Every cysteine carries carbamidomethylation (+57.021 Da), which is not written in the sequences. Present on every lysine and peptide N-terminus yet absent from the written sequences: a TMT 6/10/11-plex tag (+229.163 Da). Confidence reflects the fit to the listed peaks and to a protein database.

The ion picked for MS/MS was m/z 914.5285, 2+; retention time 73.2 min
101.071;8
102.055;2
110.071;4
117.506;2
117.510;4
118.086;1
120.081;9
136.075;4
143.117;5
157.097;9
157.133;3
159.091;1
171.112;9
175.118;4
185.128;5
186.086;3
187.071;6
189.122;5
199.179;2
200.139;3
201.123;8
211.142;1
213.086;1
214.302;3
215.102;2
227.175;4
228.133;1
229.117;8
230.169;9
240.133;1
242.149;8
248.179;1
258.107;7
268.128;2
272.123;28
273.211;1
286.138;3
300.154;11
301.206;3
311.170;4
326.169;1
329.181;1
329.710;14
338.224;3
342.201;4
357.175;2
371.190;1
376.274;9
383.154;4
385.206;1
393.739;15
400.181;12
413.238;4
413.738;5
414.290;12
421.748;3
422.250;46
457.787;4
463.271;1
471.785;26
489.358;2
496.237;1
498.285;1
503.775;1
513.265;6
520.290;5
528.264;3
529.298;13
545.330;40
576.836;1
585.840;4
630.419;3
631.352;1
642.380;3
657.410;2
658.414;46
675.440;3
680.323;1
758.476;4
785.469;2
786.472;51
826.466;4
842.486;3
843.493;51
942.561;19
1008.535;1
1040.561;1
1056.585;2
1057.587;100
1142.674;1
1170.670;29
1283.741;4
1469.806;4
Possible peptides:
- ALMLQGVDLLADAVAV (confidence 99%)
Precursor mass error: +2.5 ppm
Matched intensity: 69%
Bond coverage: 12 of 15
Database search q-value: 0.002
Source protein: 60 kDa heat shock protein, mitochondrial (HSPD1, P10809)
Position in protein: 38-53
Taxon: Homo sapiens
Neutral mass: 1827.042 Da
Residues the ladder does not order: L10-D12, A13-V14
Labelled peaks: 1057.59 [b_8], 843.49 [b_6], 786.47 [b_5], 658.41 [b_4], 545.33 [b_3], 1170.67 [b_9], 272.12 [internal-GVD], 942.56 [b_7], 414.29 [b_2], 400.18 [internal-QGVD], 300.15 [internal-LAD], 171.11 [y_2-H2O], 230.17 [tag ion], 157.10 [internal-GV], 101.07 [immonium Q], 201.12 [internal-DL-CO], 242.15 [internal-LQ], 229.12 [internal-DL], 258.11 [internal-ADA], 187.07 [internal-AD], 189.12 [y_2], 185.13 [internal-LA], 342.20 [internal-DLL], 227.18 [internal-LL], 758.48 [a_5], 826.47 [b_6-NH3], 1469.81 [b_12], 413.24 [internal-DLLA], 186.09 [internal-QG], 630.42 [a_4], 301.21 [b_1], 286.14 [internal-DAV], 157.13 [internal-LA-CO], 215.10 [internal-VD], 199.18 [internal-LL-CO], 357.18 [internal-ADAV], 1142.67 [a_9], 1040.56 [b_8-NH3], 118.09 [y_1], 371.19 [internal-LADA], 273.21 [a_1], 385.21 [internal-GVDL]

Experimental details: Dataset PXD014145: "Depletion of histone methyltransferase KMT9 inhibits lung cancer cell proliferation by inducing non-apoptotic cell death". Sample: Homo sapiens. Conditions of this sample: strain: A549; material: cells; time: 3 days after transfection; medium: DMEM with 10% fetal calf serum; mixed conditions: siControl and siKMT9alpha knock-down, 4 replicates each. Protease: trypsin. The measurements used Q Exactive as the mass spectrometer and HCD for fragmentation.